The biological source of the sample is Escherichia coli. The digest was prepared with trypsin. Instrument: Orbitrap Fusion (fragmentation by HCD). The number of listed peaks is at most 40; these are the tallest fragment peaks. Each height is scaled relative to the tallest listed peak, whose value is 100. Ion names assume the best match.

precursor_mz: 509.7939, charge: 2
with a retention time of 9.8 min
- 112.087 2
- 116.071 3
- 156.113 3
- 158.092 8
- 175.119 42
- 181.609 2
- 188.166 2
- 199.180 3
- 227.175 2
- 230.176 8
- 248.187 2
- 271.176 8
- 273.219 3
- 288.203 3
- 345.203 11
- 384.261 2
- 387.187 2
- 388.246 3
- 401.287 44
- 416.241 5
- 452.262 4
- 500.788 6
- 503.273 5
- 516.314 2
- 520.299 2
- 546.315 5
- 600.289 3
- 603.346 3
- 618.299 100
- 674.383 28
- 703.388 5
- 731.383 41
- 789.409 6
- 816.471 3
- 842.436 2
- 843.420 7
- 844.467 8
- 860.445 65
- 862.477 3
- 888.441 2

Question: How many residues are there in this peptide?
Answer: Residues: 7.

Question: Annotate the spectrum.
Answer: 175.119 y1, 288.203 y2, 401.287 y3, 516.314 y4, 603.346 y5, 674.383 y6, 345.203 b1, 416.241 b2, 503.273 b3, 618.299 b4, 731.383 b5, 844.467 b6, 158.092 y1-NH3, 271.176 y2-NH3, 384.261 y3-NH3, 600.289 b4-H2O, 388.246 a2, 703.388 a5, 816.471 a6, 500.788 p-H2O++, 199.180 int LL-CO, 227.175 int LL, 387.187 int ASDL, 112.087 imm. R-NH3

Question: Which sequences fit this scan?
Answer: (+229.16)-DASDLLR 99%

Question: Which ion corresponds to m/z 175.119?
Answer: The ion y1 gives the peak at m/z 175.119; it corresponds to the last residue (R), charge 1+.

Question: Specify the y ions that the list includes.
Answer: y1, y2, y3, y4, y5 and y6.

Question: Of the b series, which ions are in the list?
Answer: b1, b2, b3, b4, b5 and b6.